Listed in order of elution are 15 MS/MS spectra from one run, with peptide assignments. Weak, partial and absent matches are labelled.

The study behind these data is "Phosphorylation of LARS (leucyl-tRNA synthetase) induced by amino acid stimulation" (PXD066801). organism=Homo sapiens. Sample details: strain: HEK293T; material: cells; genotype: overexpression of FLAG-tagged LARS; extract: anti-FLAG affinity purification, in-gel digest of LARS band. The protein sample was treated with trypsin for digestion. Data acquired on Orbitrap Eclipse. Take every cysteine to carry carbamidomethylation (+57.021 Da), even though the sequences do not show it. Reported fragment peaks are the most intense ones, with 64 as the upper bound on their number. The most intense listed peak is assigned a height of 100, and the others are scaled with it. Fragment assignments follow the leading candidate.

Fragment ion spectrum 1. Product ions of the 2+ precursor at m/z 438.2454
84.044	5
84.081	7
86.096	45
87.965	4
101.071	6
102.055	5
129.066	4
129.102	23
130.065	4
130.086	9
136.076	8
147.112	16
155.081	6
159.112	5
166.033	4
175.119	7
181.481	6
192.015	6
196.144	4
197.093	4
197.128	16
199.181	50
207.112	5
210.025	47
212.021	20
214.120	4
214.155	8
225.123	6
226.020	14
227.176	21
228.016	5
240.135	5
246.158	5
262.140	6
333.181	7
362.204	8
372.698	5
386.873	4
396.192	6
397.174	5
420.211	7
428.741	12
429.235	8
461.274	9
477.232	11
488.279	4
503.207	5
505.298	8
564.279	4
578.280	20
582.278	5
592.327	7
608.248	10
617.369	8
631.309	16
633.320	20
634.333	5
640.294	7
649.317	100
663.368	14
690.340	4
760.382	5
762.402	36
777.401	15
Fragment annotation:
m/z 147.112: y1
m/z 262.140: y2
m/z 333.181: y3
m/z 420.211: y4
m/z 477.232: y5
m/z 578.280: y6
m/z 649.317: y7
m/z 762.402: y8
m/z 227.176: b2
m/z 129.102: y1-H2O
m/z 130.086: y1-NH3
m/z 631.309: y7-H2O
m/z 372.698: y8-H2O++
m/z 199.181: a2
m/z 84.081: Imm-K-NH3
m/z 86.096: Imm-L/I
Sequence: ILATGSADK (prob. 99%)
Mods: none
Precursor error: +0.3 ppm

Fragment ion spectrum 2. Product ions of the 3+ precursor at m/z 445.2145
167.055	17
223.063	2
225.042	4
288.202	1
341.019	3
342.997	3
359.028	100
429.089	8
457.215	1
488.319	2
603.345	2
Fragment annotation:
m/z 288.202: y2
m/z 488.319: y4
m/z 603.345: y5
m/z 457.215: b4
Sequence: RQGDNCDSIIR (prob. 90%)
Mods: only the fixed ones
Precursor error: +0.9 ppm

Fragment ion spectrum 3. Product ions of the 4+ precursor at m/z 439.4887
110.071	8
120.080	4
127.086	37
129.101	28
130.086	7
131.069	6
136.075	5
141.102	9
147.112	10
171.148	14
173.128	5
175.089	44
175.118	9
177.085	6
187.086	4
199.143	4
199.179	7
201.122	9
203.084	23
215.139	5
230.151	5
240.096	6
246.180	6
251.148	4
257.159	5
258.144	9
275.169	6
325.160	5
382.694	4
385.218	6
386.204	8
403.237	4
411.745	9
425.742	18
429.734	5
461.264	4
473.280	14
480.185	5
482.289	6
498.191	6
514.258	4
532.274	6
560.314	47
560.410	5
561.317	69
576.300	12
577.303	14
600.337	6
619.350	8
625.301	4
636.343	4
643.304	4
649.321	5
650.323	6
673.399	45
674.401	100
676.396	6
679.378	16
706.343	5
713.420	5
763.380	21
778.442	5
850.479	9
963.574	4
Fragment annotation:
m/z 147.112: y1
m/z 275.169: y2
m/z 403.237: y3
m/z 532.274: y4
m/z 706.343: y11++
m/z 230.151: b2
m/z 600.337: b5
m/z 713.420: b6
m/z 850.479: b7
m/z 425.742: b7++
m/z 963.574: b8
m/z 482.289: b8++
m/z 129.101: y1-H2O
m/z 130.086: y1-NH3
m/z 257.159: y2-H2O
m/z 258.144: y2-NH3
m/z 385.218: y3-H2O
m/z 386.204: y3-NH3
m/z 514.258: y4-H2O
m/z 643.304: y5-NH3
m/z 473.280: b8-H2O++
m/z 110.071: Imm-H
Sequence: TKLEQLHIMQEQQK picked at isotope +1 (prob. 99%)
Mods: none

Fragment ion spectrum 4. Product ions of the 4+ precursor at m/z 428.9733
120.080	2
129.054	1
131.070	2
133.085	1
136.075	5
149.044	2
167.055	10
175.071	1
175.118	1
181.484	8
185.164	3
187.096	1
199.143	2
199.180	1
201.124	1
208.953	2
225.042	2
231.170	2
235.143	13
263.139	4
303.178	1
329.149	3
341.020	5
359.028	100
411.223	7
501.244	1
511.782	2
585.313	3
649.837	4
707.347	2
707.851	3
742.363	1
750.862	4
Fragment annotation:
m/z 175.118: y1
m/z 303.178: y2
m/z 511.782: y8++
m/z 585.313: y9++
m/z 649.837: y10++
m/z 707.347: y11++
m/z 750.862: y12++
m/z 742.363: y12-NH3++
m/z 185.164: a2
m/z 120.080: Imm-F
m/z 707.851: y11++ M+1
Sequence: VLSDEFSHLRPEQR (prob. 90%)
Mods: none
Precursor error: -0.1 ppm

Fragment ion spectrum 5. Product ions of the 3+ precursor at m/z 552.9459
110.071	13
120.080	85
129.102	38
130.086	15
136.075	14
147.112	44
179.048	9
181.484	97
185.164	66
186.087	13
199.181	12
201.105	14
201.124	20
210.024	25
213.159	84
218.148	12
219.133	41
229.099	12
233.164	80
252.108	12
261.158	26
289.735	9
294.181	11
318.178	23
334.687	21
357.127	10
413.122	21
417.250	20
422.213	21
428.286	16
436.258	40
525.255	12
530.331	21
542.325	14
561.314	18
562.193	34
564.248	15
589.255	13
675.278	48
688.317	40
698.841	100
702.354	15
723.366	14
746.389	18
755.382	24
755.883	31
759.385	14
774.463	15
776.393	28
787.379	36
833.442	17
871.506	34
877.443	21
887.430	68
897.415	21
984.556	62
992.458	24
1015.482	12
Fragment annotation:
m/z 147.112: y1
m/z 218.148: y2
m/z 428.286: y4
m/z 984.556: y9
m/z 561.314: y10++
m/z 698.841: y12++
m/z 755.382: y13++
m/z 261.158: b2
m/z 129.102: y1-H2O
m/z 130.086: y1-NH3
m/z 201.124: y2-NH3
m/z 746.389: y13-H2O++
m/z 233.164: a2
m/z 413.122: internal-CDH
m/z 110.071: Imm-H
m/z 120.080: Imm-F
m/z 755.883: y13++ M+1
Sequence: FICDHPQIMSPLAK (prob. 99%)
Mods: only the fixed ones
Precursor error: -0.3 ppm

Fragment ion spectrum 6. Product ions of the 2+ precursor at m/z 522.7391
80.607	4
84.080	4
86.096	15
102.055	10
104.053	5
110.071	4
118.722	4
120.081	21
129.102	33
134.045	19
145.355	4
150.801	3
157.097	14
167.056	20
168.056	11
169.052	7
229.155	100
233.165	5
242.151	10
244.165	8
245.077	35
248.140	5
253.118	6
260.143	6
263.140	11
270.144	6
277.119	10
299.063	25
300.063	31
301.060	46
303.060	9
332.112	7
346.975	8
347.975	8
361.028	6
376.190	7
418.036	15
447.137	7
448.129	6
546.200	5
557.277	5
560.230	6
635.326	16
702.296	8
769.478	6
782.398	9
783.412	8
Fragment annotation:
m/z 134.045: y1
m/z 253.118: y4++
m/z 277.119: b2
m/z 376.190: b3
m/z 84.080: Imm-K-NH3
m/z 102.055: Imm-E
m/z 120.081: Imm-F
Sequence: FEVYEKND picked at isotope +1 (prob. 40%)

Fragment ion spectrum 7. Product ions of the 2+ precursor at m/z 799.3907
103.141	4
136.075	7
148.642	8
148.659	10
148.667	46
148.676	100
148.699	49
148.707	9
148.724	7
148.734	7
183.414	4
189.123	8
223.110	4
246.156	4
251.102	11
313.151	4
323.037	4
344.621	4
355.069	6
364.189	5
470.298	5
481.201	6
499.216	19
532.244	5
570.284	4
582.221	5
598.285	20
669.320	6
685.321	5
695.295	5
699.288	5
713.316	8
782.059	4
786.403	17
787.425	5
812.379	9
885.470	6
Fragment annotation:
m/z 189.123: y2
m/z 786.403: y8
m/z 885.470: y9
m/z 251.102: b2
m/z 364.189: b3
m/z 713.316: b6
m/z 812.379: b7
m/z 532.244: b5-H2O
m/z 695.295: b6-H2O
m/z 223.110: a2
m/z 685.321: a6
m/z 136.075: Imm-Y
Sequence: SYIEGYVPSQADVAV (prob. 90%)
Mods: none
Precursor error: -0.2 ppm

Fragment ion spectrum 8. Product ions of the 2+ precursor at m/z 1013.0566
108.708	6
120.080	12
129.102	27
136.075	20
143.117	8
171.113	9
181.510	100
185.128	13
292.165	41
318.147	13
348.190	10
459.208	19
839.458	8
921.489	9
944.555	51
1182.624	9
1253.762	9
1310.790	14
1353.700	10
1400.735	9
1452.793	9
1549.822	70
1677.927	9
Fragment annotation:
m/z 1353.700: y12
m/z 1452.793: y13
m/z 1549.822: y14
m/z 1677.927: y15
m/z 839.458: y15++
m/z 185.128: b2
m/z 348.190: b3
m/z 1182.624: b10
m/z 129.102: y1-H2O
m/z 120.080: Imm-F
m/z 136.075: Imm-Y
Sequence: AIYKPVTDFFLQLVDAGK (prob. 90%)
Mods: none
Precursor error: +0.2 ppm

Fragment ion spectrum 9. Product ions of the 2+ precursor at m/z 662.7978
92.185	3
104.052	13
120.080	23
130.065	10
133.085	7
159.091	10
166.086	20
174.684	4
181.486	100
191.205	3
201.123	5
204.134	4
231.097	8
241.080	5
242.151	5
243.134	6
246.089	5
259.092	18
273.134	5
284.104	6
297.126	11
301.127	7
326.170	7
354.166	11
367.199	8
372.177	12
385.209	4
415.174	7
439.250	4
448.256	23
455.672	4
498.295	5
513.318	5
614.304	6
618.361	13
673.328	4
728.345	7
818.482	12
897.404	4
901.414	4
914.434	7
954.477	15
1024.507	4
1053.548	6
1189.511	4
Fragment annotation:
m/z 166.086: y1
m/z 297.126: y2
m/z 259.092: b2
m/z 372.177: b3
m/z 614.304: b5
m/z 728.345: b6
m/z 914.434: b7
m/z 241.080: b2-H2O
m/z 354.166: b3-H2O
m/z 897.404: b7-NH3
m/z 231.097: a2
m/z 415.174: internal-NWN
m/z 104.052: Imm-M
m/z 120.080: Imm-F
m/z 159.091: Imm-W
Sequence: EEILENWNMF (prob. 99%)
Mods: none
Precursor error: +0.4 ppm

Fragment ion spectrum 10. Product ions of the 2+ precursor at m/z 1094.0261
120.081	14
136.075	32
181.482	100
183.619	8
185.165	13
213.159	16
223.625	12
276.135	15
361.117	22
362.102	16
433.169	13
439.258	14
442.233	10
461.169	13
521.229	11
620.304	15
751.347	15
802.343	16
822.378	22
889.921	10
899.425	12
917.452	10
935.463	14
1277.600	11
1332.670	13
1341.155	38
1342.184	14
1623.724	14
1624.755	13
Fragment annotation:
m/z 276.135: b2
m/z 521.229: b5
m/z 620.304: b6
m/z 751.347: b7
m/z 822.378: b8
m/z 935.463: b9
m/z 1623.724: b15
m/z 433.169: b4-NH3
m/z 917.452: b9-H2O
m/z 361.117: internal-EAC
m/z 442.233: internal-ALQE
m/z 120.081: Imm-F
m/z 136.075: Imm-Y
Sequence: FQSSAVMALQEACEAYLVGL (prob. 90%)
Mods: only the fixed ones
Precursor error: -0.5 ppm

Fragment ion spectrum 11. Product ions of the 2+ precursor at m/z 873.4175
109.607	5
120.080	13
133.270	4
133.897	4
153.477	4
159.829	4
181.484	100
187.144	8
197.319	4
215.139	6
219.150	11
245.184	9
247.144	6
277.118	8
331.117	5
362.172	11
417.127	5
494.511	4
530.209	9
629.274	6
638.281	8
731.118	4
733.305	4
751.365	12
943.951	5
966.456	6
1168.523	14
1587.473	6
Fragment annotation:
m/z 245.184: y2
m/z 247.144: b2
m/z 362.172: b3
m/z 638.281: b5
m/z 751.365: b6
m/z 1168.523: b10
m/z 219.150: a2
m/z 120.080: Imm-F
Sequence: VFDFELSSQDMTTLL (prob. 90%)
Mods: none
Precursor error: -1.4 ppm

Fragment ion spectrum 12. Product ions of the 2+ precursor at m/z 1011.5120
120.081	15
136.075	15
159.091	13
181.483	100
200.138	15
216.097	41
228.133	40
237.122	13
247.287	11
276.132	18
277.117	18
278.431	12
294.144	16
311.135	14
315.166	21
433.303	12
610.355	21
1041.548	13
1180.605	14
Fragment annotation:
m/z 294.144: y2
m/z 228.133: b2
m/z 315.166: b3
m/z 610.355: b6
m/z 276.132: y2-H2O
m/z 277.117: y2-NH3
m/z 200.138: a2
m/z 120.081: Imm-F
Sequence: NLSPVVSNELLEQAFSQF (prob. 60%)

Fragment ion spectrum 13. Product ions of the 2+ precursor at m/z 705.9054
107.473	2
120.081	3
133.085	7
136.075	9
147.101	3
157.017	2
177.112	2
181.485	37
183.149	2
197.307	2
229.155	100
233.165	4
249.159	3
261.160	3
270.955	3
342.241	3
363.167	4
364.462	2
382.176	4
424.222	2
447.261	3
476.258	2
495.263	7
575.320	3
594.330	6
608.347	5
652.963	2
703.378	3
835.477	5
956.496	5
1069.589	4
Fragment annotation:
m/z 229.155: y2
m/z 342.241: y3
m/z 261.160: b2
m/z 424.222: b3
m/z 495.263: b4
m/z 608.347: b5
m/z 835.477: b7
m/z 1069.589: b9
m/z 233.165: a2
m/z 363.167: internal-QYA
m/z 382.176: internal-FYA
m/z 447.261: internal-YALV
m/z 120.081: Imm-F
m/z 136.075: Imm-Y
Sequence: IFYALVQYALPL (prob. 99%)
Mods: none
Precursor error: +0.3 ppm

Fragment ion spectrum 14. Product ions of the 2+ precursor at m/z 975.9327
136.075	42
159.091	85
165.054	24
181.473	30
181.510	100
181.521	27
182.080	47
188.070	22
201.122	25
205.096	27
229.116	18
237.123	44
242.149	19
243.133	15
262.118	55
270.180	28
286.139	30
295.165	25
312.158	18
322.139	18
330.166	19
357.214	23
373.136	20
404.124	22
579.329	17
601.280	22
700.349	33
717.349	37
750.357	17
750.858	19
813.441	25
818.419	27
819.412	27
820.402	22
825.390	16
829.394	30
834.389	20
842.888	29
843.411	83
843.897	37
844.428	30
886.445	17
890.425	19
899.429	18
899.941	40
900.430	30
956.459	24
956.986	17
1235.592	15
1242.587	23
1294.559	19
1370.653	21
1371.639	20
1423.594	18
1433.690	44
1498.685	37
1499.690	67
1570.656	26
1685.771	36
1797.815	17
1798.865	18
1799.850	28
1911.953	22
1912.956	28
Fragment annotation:
m/z 205.096: y1
m/z 262.118: y2
m/z 229.116: b2
m/z 286.139: b3
m/z 601.280: b6
m/z 700.349: b7
m/z 813.441: b8
m/z 201.122: a2
m/z 159.091: Imm-W
Sequence: DLGVTDVLCEACDQLGW (prob. 90%)
Mods: only the fixed ones
Precursor error: +0.5 ppm

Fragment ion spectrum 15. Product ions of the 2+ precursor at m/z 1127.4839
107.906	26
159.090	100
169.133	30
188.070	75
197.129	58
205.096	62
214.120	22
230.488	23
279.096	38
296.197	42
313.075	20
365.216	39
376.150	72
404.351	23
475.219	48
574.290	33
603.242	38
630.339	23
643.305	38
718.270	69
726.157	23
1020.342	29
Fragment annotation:
m/z 205.096: y1
m/z 279.096: b2
m/z 376.150: b3
m/z 475.219: b4
m/z 574.290: b5
m/z 643.305: b6-H2O
m/z 169.133: internal-PV-CO
m/z 197.129: internal-PV
m/z 296.197: internal-PVV
m/z 603.242: internal-PFDQD
m/z 718.270: internal-PFDQDD
m/z 159.090: Imm-W
Sequence: DYPVVSIEDPFDQDDWGAW (prob. 90%)
Mods: none
Precursor error: -0.3 ppm